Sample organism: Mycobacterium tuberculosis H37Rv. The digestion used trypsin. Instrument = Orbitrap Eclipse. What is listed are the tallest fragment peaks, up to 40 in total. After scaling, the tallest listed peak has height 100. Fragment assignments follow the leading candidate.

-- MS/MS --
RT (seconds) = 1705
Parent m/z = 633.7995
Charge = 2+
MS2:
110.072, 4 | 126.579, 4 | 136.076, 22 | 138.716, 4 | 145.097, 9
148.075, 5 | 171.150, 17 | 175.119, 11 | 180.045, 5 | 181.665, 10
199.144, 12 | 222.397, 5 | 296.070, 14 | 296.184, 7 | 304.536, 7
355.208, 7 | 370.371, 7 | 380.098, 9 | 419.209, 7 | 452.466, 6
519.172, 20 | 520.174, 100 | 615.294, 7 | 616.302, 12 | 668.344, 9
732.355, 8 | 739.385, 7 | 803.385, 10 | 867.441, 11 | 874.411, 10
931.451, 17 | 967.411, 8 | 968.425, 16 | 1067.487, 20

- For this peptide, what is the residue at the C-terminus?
  Arginine [R].

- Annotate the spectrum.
  imm. Y (136.076), y9 (931.451), y9-CH4SO (867.441), y1 (175.119), y7 (803.385), y8 (874.411), a2 (145.097), y6 (732.355), y3 (419.209), y7-CH4SO (739.385), y3-CH4SO (355.208)

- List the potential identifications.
  TAYGAAGQQPM(ox)R (99%)

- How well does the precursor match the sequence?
  Theory gives m/z 633.7984; the error is then +1.7 ppm.